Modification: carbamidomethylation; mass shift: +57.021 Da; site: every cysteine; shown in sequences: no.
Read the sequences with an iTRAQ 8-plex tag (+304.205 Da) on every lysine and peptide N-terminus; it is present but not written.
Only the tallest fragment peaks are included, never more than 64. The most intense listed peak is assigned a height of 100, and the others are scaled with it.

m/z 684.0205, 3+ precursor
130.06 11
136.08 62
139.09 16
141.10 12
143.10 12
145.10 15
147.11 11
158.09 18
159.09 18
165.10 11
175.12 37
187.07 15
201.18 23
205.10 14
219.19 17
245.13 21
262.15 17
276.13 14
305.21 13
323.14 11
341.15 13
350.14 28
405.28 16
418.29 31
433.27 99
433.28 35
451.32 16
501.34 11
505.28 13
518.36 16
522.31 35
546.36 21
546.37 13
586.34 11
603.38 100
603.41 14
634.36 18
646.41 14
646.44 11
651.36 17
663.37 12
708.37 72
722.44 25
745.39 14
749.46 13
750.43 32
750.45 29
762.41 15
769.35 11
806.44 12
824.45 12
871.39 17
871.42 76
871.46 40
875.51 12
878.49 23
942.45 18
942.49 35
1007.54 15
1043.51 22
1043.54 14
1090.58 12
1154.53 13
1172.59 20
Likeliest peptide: QLGFQETAYGEFLSR
Probability correct: 0.99
PTMs: only the fixed ones; Molecular formula: C86[13C]7H140N23[15N]O28; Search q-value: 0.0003; Organism: Felis catus
Peak assignments:
- immonium Y, 136.08
- y1-NH3, 158.09
- y1, 175.12
- GE internal, 187.07
- y2-NH3, 245.13
- y2, 262.15
- FQ internal, 276.13
- YGE internal, 350.14
- a1, 405.28
- b1, 433.27
- y4-NH3, 505.28
- a2, 518.36
- y4, 522.31
- b2, 546.36
- b3-NH3, 586.34
- b3, 603.38
- y5, 651.36
- y6, 708.37
- a4, 722.44
- b4, 750.45
- y7, 871.42
- b5, 878.49
- y8, 942.45
- b6, 1007.54
- y9, 1043.51
- b7-H2O, 1090.58
- y10-H2O, 1154.53

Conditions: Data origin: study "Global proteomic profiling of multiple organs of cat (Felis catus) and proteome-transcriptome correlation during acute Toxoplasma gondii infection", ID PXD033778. The material is from Felis catus. Experimental condition: time: 7 days post-infection. The proteins underwent trypsin digestion. The mass spectrometer used for acquisition was TripleTOF 5600.